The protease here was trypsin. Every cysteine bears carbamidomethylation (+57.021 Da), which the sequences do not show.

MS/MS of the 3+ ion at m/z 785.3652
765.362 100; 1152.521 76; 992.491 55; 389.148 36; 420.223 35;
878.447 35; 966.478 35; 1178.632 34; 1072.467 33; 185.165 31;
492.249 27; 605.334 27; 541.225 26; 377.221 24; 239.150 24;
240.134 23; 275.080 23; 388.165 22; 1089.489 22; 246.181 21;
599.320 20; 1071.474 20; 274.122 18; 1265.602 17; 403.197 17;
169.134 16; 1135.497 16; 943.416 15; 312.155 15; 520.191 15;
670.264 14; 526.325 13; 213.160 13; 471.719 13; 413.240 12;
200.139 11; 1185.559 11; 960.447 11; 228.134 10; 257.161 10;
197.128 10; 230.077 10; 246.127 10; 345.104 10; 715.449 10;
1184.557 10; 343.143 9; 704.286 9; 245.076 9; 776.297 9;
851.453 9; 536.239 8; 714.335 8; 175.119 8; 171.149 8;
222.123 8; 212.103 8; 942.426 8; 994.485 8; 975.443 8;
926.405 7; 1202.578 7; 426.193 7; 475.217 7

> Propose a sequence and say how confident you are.
1. QKYPVDNDEICNICLDMVK | 99%

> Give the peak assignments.
y6 (765.362), y9 (1152.521), y8 (992.491), internal CLD (389.148), b3 (420.223), y7 (878.447), b9-NH3 (1072.467), y4 (492.249), y5 (605.334), internal PVDND (541.225), y3 (377.221), b2-H2O (239.150), b2-NH3 (240.134), internal CN (275.080), internal ICN (388.165), b9 (1089.489), y2 (246.181), b5-NH3 (599.320), b9-H2O (1071.474), internal IC (274.122), y10 (1265.602), b3-NH3 (403.197), internal PV-CO (169.134), y9-NH3 (1135.497), b8-NH3 (943.416), internal PVD (312.155), internal CLDM (520.191), internal PVDNDE (670.264), b8-H2O²⁺ (471.719), internal NI-CO (200.139), b10-H2O iso1 (1185.559), b8 (960.447), internal NI (228.134), b2 (257.161), internal PV (197.128), internal DN (230.077), internal IC-CO (246.127), internal DND (345.104), b10-H2O (1184.557), internal DE (245.076), b9-H2O²⁺ (536.239), b8-H2O (942.426), b10 (1202.578), y4-NH3 (475.217)

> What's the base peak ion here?
That's y6 at m/z 765.362, in other words the last 6 residues (CLDMVK), charge 1+.

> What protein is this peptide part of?
Uncharacterized protein (5576894, A0A6I8T847, Aedes aegypti), residues 67 to 85; it is shared, with other genes numbering 1.

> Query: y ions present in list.
y2, y3, y4, y5, y6, y7, y8, y9 and y10.

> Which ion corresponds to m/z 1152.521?
The peak at m/z 1152.521 comes from y9, that is, the last 9 residues (CNICLDMVK), charge 1+.